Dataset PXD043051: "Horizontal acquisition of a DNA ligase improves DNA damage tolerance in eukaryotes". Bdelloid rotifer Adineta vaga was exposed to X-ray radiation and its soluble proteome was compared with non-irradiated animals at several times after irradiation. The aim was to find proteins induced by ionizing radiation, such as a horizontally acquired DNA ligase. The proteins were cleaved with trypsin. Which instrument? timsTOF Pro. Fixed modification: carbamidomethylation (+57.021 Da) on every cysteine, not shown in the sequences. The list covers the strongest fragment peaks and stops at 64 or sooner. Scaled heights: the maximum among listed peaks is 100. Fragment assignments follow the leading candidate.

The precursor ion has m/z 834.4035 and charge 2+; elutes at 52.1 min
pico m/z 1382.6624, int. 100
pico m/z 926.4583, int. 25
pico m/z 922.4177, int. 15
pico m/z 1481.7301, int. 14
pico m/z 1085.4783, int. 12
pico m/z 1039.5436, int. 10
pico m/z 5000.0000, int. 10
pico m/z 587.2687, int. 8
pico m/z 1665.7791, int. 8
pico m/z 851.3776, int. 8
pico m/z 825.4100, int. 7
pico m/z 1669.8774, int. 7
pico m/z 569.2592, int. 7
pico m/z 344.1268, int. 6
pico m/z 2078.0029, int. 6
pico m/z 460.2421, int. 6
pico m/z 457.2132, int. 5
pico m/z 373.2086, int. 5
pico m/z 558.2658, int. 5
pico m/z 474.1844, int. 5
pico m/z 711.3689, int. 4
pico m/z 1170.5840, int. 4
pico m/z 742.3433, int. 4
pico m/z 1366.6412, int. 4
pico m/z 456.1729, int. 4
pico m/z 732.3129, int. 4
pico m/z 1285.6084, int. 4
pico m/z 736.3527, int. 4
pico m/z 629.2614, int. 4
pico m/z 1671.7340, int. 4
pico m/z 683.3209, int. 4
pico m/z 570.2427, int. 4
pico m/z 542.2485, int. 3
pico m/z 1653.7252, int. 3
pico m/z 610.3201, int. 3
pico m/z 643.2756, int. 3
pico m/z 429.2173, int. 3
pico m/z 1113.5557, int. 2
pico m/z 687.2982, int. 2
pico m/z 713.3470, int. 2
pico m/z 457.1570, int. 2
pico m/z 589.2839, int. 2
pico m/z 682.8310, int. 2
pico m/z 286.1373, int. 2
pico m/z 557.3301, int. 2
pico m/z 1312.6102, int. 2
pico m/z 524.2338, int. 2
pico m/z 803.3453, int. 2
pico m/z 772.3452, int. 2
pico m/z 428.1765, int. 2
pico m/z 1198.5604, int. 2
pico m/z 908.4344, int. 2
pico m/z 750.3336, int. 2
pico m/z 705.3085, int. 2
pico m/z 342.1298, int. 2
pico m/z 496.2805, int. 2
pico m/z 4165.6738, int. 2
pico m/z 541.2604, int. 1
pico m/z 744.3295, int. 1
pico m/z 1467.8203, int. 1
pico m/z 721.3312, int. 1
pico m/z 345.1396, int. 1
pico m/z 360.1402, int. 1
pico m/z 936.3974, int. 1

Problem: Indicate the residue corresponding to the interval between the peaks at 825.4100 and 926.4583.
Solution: The spacing comes out at 101.0483. That corresponds to threonine (T), residue mass 101.0477.

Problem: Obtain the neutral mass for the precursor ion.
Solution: Using (m/z − 1.00728) × 2, the mass is 1666.792 Da.

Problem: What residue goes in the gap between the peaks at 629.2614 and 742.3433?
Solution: That is a gap of 113.0819, so it matches leucine or isoleucine (L/I) (residue mass 113.0841).

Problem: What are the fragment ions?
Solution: [(286.1373, "b3+"), (344.1268, "internal PDM"), (457.2132, "internal PDMI"), (496.2805, "y4+"), (610.3201, "y5+"), (629.2614, "b6+"), (682.8310, "y12-H2O++"), (683.3209, "y12-NH3++"), (711.3689, "y6+"), (742.3433, "b7+"), (825.4100, "y7+"), (926.4583, "y8+"), (1039.5436, "y9+"), (1170.5840, "y10+"), (1285.6084, "y11+"), (1382.6624, "y12+"), (1481.7301, "y13+")]

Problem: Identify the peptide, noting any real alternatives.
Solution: GEVPDMITNTNSYVK, 99%

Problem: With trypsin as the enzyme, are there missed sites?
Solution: Missed sites: 0.

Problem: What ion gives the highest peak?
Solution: The ion y12+ accounts for m/z 1382.6624: the last 12 residues (PDMITNTNSYVK), charge 1+.

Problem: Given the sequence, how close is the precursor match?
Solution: Theory gives m/z 834.4009; the error is then +3.1 ppm.

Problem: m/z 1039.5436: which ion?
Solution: That's y9+ at m/z 1039.5436, in other words the last 9 residues (ITNTNSYVK), charge 1+.